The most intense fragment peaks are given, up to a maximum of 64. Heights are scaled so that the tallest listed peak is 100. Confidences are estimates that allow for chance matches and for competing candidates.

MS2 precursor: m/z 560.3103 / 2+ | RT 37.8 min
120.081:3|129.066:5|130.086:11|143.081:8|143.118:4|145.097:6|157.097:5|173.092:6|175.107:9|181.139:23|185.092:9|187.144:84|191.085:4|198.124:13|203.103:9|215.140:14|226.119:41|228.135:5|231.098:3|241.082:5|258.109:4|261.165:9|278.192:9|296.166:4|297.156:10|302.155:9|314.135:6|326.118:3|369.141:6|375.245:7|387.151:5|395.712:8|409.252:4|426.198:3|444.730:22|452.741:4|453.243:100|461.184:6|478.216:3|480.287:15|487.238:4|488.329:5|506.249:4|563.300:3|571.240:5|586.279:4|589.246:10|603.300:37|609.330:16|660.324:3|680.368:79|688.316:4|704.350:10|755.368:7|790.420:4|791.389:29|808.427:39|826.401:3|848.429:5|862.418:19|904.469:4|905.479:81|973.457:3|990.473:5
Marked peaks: 181.139 y1, 296.166 y2, 409.252 y3, 480.287 y4, 609.330 y5, 680.368 y6, 808.427 y7, 905.479 y8, 453.243 y8²⁺, 215.140 b2, 790.420 y7-H2O, 395.712 y7-H2O²⁺, 444.730 y8-NH3²⁺, 187.144 a2, 198.124 int PQ-CO, 226.119 int PQ, 297.156 int PQA, 426.198 int PQAE
Best hit: TLPQAEALDR(+6)
Posterior probability: 99%
Chemical formula: C41[13C]6H80N14O17
Calculated mass: 1118.6027 Da
Error: +3.0 ppm
Organism: Homo sapiens
Order not fixed by the main ion series: T1-L2

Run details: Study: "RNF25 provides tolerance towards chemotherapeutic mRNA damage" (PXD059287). Sampled organism(s): Homo sapiens. Recorded for this sample: strain: HAP1; material: cells; dose: 5 µM; time: 4 hours; extract: diGly (ubiquitin remnant) peptide enrichment. The peptides result from digestion with trypsin. How were the spectra acquired? On Q Exactive Plus, using HCD.